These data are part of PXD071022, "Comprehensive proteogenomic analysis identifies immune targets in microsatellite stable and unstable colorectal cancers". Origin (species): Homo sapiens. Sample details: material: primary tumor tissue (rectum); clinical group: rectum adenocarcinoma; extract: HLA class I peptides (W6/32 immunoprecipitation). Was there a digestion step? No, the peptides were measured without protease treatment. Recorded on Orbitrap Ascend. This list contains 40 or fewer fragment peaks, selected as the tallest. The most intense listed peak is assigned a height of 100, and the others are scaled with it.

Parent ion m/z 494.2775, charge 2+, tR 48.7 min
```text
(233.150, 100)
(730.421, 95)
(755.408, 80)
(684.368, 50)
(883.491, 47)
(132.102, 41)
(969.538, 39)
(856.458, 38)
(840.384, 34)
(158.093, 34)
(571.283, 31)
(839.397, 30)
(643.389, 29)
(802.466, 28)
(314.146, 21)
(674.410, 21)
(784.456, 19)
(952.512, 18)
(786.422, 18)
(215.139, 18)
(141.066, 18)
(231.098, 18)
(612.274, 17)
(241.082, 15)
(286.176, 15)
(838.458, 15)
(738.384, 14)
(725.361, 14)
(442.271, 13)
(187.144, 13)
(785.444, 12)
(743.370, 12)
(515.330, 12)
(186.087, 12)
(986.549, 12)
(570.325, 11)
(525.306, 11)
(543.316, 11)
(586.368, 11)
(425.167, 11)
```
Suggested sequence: NAQKEIATL (secure)
Molecular formula: C42H74N12O15; Theoretical neutral mass: 986.5397 Da; Precursor error: +0.8 ppm; Protein: Nucleoprotein TPR (TPR, P12270); Location: 896-904; Observed mass: 986.540 Da; Order not fixed by the main ion series: N1-A2, K4-E5
Matched peaks: 132.10 -> y1, 158.09 -> a2, 186.09 -> b2, 215.14 -> y2-H2O, 233.15 -> y2, 286.18 -> y3-H2O, 314.15 -> b3, 571.28 -> b5, 674.41 -> y6, 684.37 -> b6, 738.38 -> b7-NH3, 755.41 -> b7, 784.46 -> y7-H2O, 785.44 -> y7-NH3, 802.47 -> y7, 856.46 -> b8